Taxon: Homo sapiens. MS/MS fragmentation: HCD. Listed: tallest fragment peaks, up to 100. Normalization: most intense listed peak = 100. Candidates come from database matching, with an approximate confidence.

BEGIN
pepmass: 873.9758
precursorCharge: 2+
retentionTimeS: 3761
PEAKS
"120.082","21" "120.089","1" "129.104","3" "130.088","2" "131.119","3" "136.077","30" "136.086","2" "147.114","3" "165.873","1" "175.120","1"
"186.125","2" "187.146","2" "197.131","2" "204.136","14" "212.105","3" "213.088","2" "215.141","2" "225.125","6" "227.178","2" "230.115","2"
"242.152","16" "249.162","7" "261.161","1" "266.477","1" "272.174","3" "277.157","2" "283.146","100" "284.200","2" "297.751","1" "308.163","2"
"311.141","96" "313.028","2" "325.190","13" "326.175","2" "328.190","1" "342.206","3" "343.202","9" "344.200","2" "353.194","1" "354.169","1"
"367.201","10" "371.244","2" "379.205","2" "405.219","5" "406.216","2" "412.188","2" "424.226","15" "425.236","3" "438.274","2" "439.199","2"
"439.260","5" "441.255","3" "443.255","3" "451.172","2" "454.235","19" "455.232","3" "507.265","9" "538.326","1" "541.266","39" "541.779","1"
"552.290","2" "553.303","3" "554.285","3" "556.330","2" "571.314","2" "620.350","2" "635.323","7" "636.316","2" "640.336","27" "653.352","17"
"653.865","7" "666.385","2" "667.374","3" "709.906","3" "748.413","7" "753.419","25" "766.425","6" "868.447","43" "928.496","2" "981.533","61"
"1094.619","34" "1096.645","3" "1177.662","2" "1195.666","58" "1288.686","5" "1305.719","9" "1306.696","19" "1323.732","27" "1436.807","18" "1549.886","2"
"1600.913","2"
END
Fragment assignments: immonium F at 120.082 | y1-H2O at 129.104 | y1-NH3 at 130.088 | immonium Y at 136.077 | y1 at 147.114 | y2-H2O at 186.125 | TL-CO internal at 187.146 | TL-H2O internal at 197.131 | y2 at 204.136 | QT-H2O internal at 212.105 | TL internal at 215.141 | LL internal at 227.178 | QT internal at 230.115 | IQ internal at 242.152 | YI-CO internal at 249.162 | YI internal at 277.157 | a2 at 283.146 | b2 at 311.141 | IQT-H2O internal at 325.190 | DIV internal at 328.190 | LLD internal at 342.206 | IQT internal at 343.202 | y3 at 367.201 | YIQ internal at 405.219 | b3-H2O at 406.216 | b3 at 424.226 | TLLD internal at 443.255 | y4 at 454.235 | y5 at 541.266 | b4 at 552.290 | b5-H2O at 635.323 | y6 at 640.336 | y13-H2O^2+ at 709.906 | b6-H2O at 748.413 | y7 at 753.419 | b6 at 766.425 | y8 at 868.447 | y9 at 981.533 | y10 at 1094.619 | y11-H2O at 1177.662 | y11 at 1195.666 | y12-H2O at 1305.719 | y12-NH3 at 1306.696 | y12 at 1323.732 | y13 at 1436.807
Potential peptides: {"FYIQTLLDIVSSYGK": 0.99}
Modified residues: none
Calculated monoisotopic mass: 1745.9240 Da
Precursor mass error: +7.5 ppm
Share of listed intensity explained: 86%
Backbone bonds with an ion: 13 of 14
Species: Homo sapiens
Observed mass: 1745.937 Da
Residues whose order the peaks leave open: F1-Y2